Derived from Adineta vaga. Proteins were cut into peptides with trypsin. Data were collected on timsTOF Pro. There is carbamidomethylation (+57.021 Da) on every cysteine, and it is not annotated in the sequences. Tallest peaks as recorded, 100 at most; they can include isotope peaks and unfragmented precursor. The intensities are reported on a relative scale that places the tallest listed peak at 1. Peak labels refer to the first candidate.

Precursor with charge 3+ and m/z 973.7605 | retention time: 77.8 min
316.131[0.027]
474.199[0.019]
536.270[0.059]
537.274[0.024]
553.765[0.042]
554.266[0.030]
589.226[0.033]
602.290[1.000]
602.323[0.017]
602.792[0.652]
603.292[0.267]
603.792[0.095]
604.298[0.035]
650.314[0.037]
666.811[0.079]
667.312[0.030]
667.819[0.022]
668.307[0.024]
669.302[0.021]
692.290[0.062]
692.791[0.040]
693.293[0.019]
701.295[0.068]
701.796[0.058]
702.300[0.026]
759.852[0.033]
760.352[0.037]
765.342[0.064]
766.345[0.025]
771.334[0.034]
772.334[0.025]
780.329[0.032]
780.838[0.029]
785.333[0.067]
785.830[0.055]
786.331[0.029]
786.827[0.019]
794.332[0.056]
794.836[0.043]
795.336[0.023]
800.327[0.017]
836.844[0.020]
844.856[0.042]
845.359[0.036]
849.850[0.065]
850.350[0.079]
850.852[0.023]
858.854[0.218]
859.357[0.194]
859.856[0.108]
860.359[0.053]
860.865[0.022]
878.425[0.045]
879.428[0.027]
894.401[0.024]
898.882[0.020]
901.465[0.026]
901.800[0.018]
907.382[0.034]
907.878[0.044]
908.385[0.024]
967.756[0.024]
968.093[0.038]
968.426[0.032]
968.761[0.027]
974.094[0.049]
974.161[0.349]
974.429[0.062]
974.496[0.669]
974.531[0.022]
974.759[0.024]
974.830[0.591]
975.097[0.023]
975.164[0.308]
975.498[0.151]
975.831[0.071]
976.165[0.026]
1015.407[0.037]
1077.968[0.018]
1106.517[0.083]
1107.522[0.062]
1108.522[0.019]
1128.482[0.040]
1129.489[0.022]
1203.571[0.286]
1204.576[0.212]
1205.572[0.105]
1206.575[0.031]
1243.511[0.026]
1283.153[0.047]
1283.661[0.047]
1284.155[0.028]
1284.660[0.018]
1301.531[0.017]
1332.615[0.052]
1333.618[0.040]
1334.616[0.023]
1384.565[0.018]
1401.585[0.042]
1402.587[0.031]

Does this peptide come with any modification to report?
Nope.

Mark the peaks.
mz,ion
316.13,internal WE
474.20,internal GTWE
536.27,y4
537.27,y4 13C
553.77,y9++
554.27,internal PPMID
602.29,y10++
602.79,y10++ 13C
603.29,y10++ 13C2
603.79,y10++ 13C3
650.31,y5
666.81,y11++
667.31,y11++ 13C
667.82,y11++ 13C2
668.31,internal PPMIDN
692.29,b12-H2O++
692.79,b12-H2O++ 13C
693.29,b12-H2O++ 13C2
701.30,b12++
701.80,b12++ 13C
702.30,b12++ 13C2
759.85,y12++
760.35,y12++ 13C
765.34,y6
766.35,y6 13C
771.33,b6
772.33,b6 13C
785.33,b13-H2O++
785.83,b13-H2O++ 13C
786.33,b13-H2O++ 13C2
786.83,b13-H2O++ 13C3
794.33,b13++
794.84,b13++ 13C
795.34,b13++ 13C2
849.85,b14-H2O++
850.35,b14-H2O++ 13C
850.85,b14-H2O++ 13C2
858.85,b14++
859.36,b14++ 13C
859.86,b14++ 13C2
860.36,b14++ 13C3
878.43,y7
879.43,y7 13C
907.38,b15++
907.88,b15++ 13C
908.39,b15++ 13C2
967.76,parent-H2O+++
968.09,parent-H2O+++ 13C
968.43,parent-H2O+++ 13C2
968.76,parent-H2O+++ 13C3
1015.41,b8
1077.97,b18++
1106.52,y9
1107.52,y9 13C
1108.52,y9 13C2
1128.48,b9
1129.49,b9 13C
1203.57,y10
1204.58,y10 13C
1205.57,y10 13C2
1206.58,y10 13C3
1243.51,b10
1332.62,y11
1333.62,y11 13C
1334.62,y11 13C2
1384.57,b12-NH3
1401.59,b12
1402.59,b12 13C

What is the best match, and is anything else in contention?
KPEDWDDEIDGTWEPPMIDNPEYK
Confidence in the match: 0.99
Alternative assignments: none

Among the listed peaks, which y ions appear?
y4, y5, y6, y7, y9, y10, y11 and y12.